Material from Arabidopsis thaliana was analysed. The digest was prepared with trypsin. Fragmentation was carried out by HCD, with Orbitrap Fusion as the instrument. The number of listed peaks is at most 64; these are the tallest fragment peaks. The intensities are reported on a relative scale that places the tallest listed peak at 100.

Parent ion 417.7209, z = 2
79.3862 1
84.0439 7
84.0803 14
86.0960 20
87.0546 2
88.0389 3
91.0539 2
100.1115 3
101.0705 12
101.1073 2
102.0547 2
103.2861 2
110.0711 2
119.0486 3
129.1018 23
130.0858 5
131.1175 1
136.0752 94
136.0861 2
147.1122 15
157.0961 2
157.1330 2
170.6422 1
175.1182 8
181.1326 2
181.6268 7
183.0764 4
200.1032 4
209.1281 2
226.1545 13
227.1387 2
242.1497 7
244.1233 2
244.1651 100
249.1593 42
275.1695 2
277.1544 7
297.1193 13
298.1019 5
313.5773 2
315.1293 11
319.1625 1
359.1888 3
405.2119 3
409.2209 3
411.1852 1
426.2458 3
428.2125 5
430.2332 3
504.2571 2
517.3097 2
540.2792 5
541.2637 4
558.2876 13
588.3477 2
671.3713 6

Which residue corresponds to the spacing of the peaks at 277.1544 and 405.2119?
The match is glutamine (Q): gap 128.0575, residue mass 128.0586.

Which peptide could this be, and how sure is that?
{"YLQADPK": 0.99}

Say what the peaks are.
84.0439 imm. Q-NH3, 84.0803 imm. K-NH3, 86.0960 imm. L/I, 88.0389 imm. D, 101.0705 imm. Q, 101.1073 imm. K, 129.1018 y1-H2O, 130.0858 y1-NH3, 136.0752 imm. Y, 147.1122 y1, 200.1032 internal QA, 226.1545 y2-H2O, 227.1387 y2-NH3, 242.1497 internal LQ, 244.1651 y2, 249.1593 a2, 277.1544 b2, 315.1293 internal QAD, 359.1888 y3, 405.2119 b3, 428.2125 internal LQAD, 430.2332 y4, 540.2792 y5-H2O, 541.2637 y5-NH3, 558.2876 y5, 671.3713 y6

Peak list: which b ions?
b2 and b3.

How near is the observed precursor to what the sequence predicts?
-1.3 ppm, based on a calculated m/z of 417.7214.